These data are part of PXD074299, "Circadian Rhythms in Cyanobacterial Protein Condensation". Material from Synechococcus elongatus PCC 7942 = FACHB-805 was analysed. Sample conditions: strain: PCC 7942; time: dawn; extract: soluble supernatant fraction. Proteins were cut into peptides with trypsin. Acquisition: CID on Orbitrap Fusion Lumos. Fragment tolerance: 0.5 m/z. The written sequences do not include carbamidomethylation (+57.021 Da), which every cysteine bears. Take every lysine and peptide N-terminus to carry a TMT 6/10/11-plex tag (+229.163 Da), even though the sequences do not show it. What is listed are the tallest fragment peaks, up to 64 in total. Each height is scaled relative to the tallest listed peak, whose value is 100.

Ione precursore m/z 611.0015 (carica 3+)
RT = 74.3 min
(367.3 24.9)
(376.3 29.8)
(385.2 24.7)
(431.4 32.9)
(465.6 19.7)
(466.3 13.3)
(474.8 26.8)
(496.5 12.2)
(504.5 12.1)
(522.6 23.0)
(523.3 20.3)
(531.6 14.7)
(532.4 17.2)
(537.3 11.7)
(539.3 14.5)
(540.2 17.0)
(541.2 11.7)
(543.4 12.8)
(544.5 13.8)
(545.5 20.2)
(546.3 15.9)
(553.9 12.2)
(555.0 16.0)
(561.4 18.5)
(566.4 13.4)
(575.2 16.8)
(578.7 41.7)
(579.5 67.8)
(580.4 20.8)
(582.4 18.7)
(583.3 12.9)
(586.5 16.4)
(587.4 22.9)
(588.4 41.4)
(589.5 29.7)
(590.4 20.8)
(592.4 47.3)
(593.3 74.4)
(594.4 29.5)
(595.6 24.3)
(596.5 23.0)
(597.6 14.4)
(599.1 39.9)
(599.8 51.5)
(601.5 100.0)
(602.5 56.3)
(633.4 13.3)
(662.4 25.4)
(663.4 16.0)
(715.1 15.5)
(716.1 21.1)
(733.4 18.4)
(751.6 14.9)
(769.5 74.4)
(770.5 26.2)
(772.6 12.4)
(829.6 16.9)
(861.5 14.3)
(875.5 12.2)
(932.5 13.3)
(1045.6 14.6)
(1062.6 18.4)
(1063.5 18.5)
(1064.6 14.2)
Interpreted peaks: 543.4 y5; 769.5 y7 +PE; 385.2 y7^2; 662.4 b4; 733.4 b5 +A; 861.5 b6 +Q; 431.4 b6^2; 474.8 b7^2 +S; 1062.6 b8 +N; 716.1 b12^2; 772.6 b13^2 +I; 770.5 y7+i
Interpretation: VN[Deamidated]AFAQSNPEAAIIR (favoured)